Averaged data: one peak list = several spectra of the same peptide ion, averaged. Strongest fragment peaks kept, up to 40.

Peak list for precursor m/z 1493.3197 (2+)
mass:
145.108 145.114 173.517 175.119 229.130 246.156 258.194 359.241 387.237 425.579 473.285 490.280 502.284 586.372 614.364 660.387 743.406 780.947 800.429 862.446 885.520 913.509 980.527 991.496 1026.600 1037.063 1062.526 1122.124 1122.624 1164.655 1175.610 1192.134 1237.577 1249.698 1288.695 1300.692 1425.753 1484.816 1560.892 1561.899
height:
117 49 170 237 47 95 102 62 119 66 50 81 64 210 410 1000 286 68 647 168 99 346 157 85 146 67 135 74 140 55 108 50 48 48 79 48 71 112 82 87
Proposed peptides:
1) [iTRAQ4plex]-IENIEGIIHFDK[iTRAQ4plex]ILAESDGIMIAR (0.99)
Mods: an iTRAQ 4-plex tag on the N-terminus and an iTRAQ 4-plex tag on K12 | Backbone bonds with an ion: 19 of 23 | Order not fixed by the main ion series: N3-I4, H9-D11, S17-D18
What each peak is: 175.12 -> y1 +R | 246.16 -> y2 +A | 359.24 -> y3 +I | 490.28 -> y4 +M | 660.39 -> y6 +GI | 862.45 -> y8 +SD | 991.50 -> y9 +E | 1062.53 -> y10 +A | 1175.61 -> y11 +L | 1288.70 -> y12 +I | 1560.89 -> y13 +K[iTRAQ4plex] | 780.95 -> y13^2 | 980.53 -> y16^2 +HFD | 1037.06 -> y17^2 +I | 1122.12 -> y19^2 +GI | 258.19 -> b1 +[iTRAQ4plex]-I | 387.24 -> b2 +E | 614.36 -> b4 +NI | 743.41 -> b5 +E | 800.43 -> b6 +G | 913.51 -> b7 +I | 1026.60 -> b8 +I | 1425.75 -> b11 +HFD | 1192.13 -> b19^2 | 229.13 -> y2-NH3 | 473.29 -> a3 | 586.37 -> a4 | 885.52 -> a7 | 1484.82 -> precursor-NH3^2 | 145.11 -> cleaved tag | 1122.62 -> y19^2 iso1 | 1561.90 -> y13 iso1

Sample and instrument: The sample was obtained from Plasmodium falciparum. Fragmented using HCD.